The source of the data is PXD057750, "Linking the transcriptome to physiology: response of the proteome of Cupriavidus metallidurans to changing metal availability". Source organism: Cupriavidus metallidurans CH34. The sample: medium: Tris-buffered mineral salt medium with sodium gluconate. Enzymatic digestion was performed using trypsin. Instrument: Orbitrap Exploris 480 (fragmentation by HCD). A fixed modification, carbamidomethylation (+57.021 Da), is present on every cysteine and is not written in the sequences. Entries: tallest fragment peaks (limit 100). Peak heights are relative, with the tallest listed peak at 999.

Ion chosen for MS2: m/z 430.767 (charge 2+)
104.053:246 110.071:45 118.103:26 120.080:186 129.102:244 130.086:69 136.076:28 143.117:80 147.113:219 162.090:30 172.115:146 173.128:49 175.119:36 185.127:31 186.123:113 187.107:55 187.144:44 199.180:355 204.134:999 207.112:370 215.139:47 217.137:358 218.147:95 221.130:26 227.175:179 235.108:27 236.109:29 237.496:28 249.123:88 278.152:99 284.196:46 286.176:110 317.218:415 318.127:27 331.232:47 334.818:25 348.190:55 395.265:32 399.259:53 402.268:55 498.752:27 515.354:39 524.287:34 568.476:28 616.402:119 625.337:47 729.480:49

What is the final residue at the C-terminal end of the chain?
K (lysine).

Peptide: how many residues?
It has 8 residues.

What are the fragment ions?
147.113: y1 +K, 218.147: y2 +A, 331.232: y3 +L, 402.268: y4 +A, 515.354: y5 +L, 616.402: y6 +T, 729.480: y7 +L, 129.102: y1-H2O, 130.086: y1-NH3, 217.137: a2, 286.176: internal TLA, 399.259: internal LTLA, 104.053: M immonium

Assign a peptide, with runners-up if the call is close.
MLTLALAK (0.99)